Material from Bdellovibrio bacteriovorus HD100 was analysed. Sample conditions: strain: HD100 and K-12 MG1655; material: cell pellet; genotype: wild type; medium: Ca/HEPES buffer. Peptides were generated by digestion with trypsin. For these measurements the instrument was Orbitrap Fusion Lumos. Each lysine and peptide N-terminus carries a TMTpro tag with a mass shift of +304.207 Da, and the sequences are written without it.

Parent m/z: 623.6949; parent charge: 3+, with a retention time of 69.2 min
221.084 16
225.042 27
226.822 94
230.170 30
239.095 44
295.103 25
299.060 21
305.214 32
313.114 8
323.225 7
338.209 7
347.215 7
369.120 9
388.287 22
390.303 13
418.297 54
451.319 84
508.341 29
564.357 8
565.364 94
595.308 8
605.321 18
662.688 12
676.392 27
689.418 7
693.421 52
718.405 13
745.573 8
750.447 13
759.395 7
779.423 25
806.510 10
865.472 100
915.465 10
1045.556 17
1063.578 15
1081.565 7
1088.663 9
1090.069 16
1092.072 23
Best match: LFQGDPTLQNK - confident
Monoisotopic mass: 1868.0653 Da
Mass error: -1.3 ppm
Cleavages seen: 8 of 10
Protein's organism: Bdellovibrio bacteriovorus
Measured neutral mass: 1868.063 Da
Fragment annotation: 451.319 y(1), 347.215 y(3)^2, 806.510 y(4), 418.297 b(1), 565.364 b(2), 693.421 b(3), 750.447 b(4), 865.472 b(5), 1063.578 b(7), 676.392 b(3)-NH3, 1045.556 b(7)-H2O, 390.303 a(1), 305.214 intact tag